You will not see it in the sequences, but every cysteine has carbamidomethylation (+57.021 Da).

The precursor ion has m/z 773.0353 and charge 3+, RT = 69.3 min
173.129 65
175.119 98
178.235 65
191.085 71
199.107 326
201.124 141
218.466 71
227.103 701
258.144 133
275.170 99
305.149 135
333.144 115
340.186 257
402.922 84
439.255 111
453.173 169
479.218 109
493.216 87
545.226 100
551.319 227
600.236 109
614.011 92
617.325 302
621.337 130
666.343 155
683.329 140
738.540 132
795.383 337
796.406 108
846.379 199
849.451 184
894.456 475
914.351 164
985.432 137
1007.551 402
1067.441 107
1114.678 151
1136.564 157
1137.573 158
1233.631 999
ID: EASNSFYDAVPEIVEDYLQK (fairly high)
Mods: none
Elemental formula: C104H153N23O37
Intensity explained: 65%
Cleavages seen: 9 of 19
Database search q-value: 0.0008
Source protein: Pyruvate:ferredoxin oxidoreductase (nifJ, E6MEU9)
Position in protein: 235-254
Organism: Pseudoramibacter alactolyticus
Assigned peaks:
m/z 199.107: int(PE-CO)
m/z 227.103: int(PE)
m/z 258.144: y(2)-NH3
m/z 275.170: y(2)
m/z 340.186: int(PEI)
m/z 439.255: int(VPEI)
m/z 551.319: y(4)
m/z 617.325: y(10)++
m/z 666.343: y(5)
m/z 795.383: y(6)
m/z 894.456: y(7)
m/z 914.351: b(8)
m/z 1007.551: y(8)
m/z 1067.441: b(10)-NH3
m/z 1136.564: y(9)
m/z 1137.573: y(9) isotope
m/z 1233.631: y(10)

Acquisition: Species listed for the study: Anaerostipes caccae and Pseudoramibacter alactolyticus. The sample: material: cells; time: mid-exponential phase. The sample was digested using trypsin. The fragmentation method was HCD, and the measurements were made on Q Exactive.